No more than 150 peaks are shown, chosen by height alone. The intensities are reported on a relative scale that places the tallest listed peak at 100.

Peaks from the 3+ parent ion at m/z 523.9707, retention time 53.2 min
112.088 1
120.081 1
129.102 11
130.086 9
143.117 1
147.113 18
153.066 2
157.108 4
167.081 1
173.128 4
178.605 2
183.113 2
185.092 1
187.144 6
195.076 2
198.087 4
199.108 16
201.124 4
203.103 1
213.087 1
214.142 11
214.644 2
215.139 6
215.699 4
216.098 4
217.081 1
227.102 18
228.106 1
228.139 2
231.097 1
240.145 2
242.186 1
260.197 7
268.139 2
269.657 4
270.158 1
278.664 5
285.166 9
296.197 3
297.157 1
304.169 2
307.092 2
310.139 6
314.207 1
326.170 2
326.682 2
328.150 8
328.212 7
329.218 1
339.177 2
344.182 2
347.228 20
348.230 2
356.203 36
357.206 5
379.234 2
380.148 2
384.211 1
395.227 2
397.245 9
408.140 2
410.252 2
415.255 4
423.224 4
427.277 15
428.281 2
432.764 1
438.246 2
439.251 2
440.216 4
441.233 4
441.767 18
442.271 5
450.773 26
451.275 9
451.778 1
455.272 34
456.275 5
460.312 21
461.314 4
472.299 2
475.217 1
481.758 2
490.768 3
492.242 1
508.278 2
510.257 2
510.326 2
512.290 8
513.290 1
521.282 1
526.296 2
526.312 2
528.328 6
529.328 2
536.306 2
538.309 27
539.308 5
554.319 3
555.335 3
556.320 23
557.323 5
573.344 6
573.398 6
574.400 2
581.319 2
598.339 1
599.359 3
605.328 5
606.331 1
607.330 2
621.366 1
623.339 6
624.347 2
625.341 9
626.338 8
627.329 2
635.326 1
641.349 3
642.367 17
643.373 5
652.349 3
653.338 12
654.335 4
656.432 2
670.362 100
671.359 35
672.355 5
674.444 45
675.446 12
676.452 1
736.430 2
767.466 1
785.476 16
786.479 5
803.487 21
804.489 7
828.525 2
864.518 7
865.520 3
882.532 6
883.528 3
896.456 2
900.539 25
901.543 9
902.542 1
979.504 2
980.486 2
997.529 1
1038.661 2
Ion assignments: 147.113 y1; 260.197 y2; 347.228 y3; 460.312 y4; 573.398 y5; 674.444 y6; 803.487 y7; 900.539 y8; 450.773 y8++; 285.166 b2; 356.203 b3; 178.605 b3++; 455.272 b4; 228.139 b4++; 556.320 b5; 278.664 b5++; 670.362 b6; 384.211 b7++; 896.456 b8; 129.102 y1-H2O; 130.086 y1-NH3; 242.186 y2-H2O; 329.218 y3-H2O; 656.432 y6-H2O; 785.476 y7-H2O; 882.532 y8-H2O; 441.767 y8-H2O++; 268.139 b2-NH3; 339.177 b3-NH3; 438.246 b4-NH3; 538.309 b5-H2O; 269.657 b5-H2O++; 652.349 b6-H2O; 653.338 b6-NH3; 326.682 b6-H2O++; 440.216 b8-NH3++; 980.486 b9-NH3; 328.212 a3; 427.277 a4; 528.328 a5; 642.367 a6; 173.128 int VT-CO; 183.113 int VT-H2O; 187.144 int TI-CO; 198.087 int TN-H2O; 199.108 int PE-CO; 201.124 int VT; 203.103 int ET-CO; 213.087 int ET-H2O; 215.139 int TI; 216.098 int TN; 227.102 int PE; 231.097 int ET; 296.197 int ILS-H2O; 310.139 int PET-H2O; 314.207 int ILS; 326.170 int ETI-H2O; 328.150 int PET; 344.182 int ETI; 415.255 int TILS; 441.233 int PETI; 554.319 int PETIL; 641.349 int PETILS; 112.088 immonium R-NH3; 228.106 int PE M+1; 270.158 b5-H2O++ M+1; 348.230 y3 M+1; 357.206 b3 M+1; 428.281 a4 M+1; 442.271 y8-H2O++ M+1; 451.275 y8++ M+1; 451.778 y8++ M+2; 456.275 b4 M+1; 461.314 y4 M+1; 529.328 a5 M+1; 539.308 b5-H2O M+1; 557.323 b5 M+1; 574.400 y5 M+1; 643.373 a6 M+1; 654.335 b6-NH3 M+1; 675.446 y6 M+1; 676.452 y6 M+2; 786.479 y7-H2O M+1; 804.489 y7 M+1; 883.528 y8-H2O M+1; 901.543 y8 M+1; 902.542 y8 M+2
Possible identities:
1) RQAVTNPETILSIK	very high
Chemical formula: C68H120N20O22; Mass error: +1.1 ppm; Share of listed intensity explained: 79%; Cleavages seen: 12 of 13; Protein's organism: Streptococcus mutans; Order not fixed by the main ion series: R1-Q2

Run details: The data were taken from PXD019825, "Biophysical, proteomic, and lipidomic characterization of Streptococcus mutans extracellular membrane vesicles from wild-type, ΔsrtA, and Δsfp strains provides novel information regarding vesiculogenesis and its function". Species of origin: Streptococcus mutans serotype C. The proteins underwent trypsin digestion. Acquisition was done on Q Exactive HF.